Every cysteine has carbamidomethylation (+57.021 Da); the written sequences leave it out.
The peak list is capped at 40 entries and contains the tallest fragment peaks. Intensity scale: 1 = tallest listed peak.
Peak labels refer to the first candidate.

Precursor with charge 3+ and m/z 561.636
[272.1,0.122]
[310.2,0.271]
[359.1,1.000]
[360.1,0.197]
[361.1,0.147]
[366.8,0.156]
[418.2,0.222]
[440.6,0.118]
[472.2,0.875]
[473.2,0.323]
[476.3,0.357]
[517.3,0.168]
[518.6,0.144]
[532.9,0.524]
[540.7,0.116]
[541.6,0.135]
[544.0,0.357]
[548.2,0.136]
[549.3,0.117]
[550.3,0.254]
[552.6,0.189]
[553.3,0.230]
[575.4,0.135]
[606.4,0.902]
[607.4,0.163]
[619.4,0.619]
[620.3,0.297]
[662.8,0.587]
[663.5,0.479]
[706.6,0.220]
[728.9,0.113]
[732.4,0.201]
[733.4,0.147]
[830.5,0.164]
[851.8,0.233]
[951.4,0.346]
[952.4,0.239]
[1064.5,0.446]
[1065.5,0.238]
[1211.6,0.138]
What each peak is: 272.1 is y2, 359.1 is y3, 472.2 is y4, 619.4 is y5, 310.2 is y5²⁺, 732.4 is y6, 366.8 is y6²⁺, 540.7 is y9²⁺, 440.6 is b7²⁺, 951.4 is b8, 476.3 is b8²⁺, 1064.5 is b9, 532.9 is b9²⁺, 1211.6 is b10, 606.4 is b10²⁺, 662.8 is b11²⁺, 706.6 is b12²⁺, 360.1 is y3 isotope, 473.2 is y4 isotope, 620.3 is y5 isotope, 952.4 is b8 isotope, 1065.5 is b9 isotope
Assignment: IDFLNNYALFLSPR (fairly confident, 90%)
Calculated mass: 1681.8828 Da | Intensity explained: 70% | Bond coverage: 7 of 13 | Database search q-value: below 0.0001 | Species: Mus musculus | Measured neutral mass: 1681.886 Da

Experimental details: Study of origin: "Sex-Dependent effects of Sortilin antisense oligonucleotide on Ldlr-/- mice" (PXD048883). This sample is of Mus musculus origin. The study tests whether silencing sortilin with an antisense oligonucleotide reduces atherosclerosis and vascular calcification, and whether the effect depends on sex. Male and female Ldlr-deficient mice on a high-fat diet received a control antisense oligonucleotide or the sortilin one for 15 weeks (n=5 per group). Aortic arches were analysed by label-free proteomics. Sample details: material: aortic arch; genotype: Ldlr knockout; medium: high-fat diet; time: 15 weeks of treatment; treatment: control antisense oligonucleotide (ASO-CT). Digestion of the proteins employed trypsin. Acquisition: CID on Orbitrap Fusion Lumos. Fragment m/z values are accurate only to about 0.5.